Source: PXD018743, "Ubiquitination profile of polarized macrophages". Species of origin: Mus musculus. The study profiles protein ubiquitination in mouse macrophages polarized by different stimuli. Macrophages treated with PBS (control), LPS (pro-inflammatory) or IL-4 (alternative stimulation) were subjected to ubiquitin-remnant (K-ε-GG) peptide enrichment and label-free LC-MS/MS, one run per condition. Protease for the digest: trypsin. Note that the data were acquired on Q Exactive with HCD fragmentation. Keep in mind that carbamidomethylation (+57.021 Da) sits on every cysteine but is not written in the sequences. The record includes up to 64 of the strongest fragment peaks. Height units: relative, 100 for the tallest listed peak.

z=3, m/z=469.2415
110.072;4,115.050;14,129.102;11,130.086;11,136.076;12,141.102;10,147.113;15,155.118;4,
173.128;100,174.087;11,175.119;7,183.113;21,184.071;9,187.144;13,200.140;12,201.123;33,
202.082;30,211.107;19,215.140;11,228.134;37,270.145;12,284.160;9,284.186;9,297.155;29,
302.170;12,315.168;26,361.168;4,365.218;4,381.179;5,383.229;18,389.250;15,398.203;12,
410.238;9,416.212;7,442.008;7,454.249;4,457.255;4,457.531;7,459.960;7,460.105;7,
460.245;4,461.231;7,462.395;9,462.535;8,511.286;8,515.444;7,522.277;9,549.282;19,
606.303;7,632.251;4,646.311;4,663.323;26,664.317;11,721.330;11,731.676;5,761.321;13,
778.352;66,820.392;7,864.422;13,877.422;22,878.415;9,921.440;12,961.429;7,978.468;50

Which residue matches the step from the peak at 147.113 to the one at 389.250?
With a residue mass of 242.138, lysine (K) with a diglycine remnant of ubiquitin matches the gap of 242.137.

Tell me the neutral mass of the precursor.
It is 1404.703 Da, since (m/z − 1.00728) × 3 gives that value.

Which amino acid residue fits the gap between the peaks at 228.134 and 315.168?
Gap 87.034: serine (S), residue mass 87.032.

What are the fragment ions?
y1 147.113, y2 389.250, y3 549.282, y4 663.323, y5 778.352, y6 877.422, y7 978.468, b2 228.134, b3 315.168, y1-H2O 129.102, y1-NH3 130.086, y5-NH3 761.321, b2-NH3 211.107, b3-H2O 297.155, b4-H2O 410.238, b5-H2O 511.286, a2 200.140, SI-CO internal 173.128, NS-CO internal 174.087, SI-H2O internal 183.113, NS-H2O internal 184.071, IT-CO internal 187.144, SI internal 201.123, NS internal 202.082, IT internal 215.140, SIT-H2O internal 284.160, SIT internal 302.170, NSIT internal 416.212

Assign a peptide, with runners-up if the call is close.
INSITVDNCK(+114.04)K
Reliability: 0.99

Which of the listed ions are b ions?
b2 and b3.

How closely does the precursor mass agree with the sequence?
m/z (calc) = 469.2416; error = -0.3 ppm.

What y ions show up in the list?
y1, y2, y3, y4, y5, y6 and y7.

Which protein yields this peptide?
Adenylyl cyclase-associated protein 1 (Cap1, P40124), residues 366 to 376.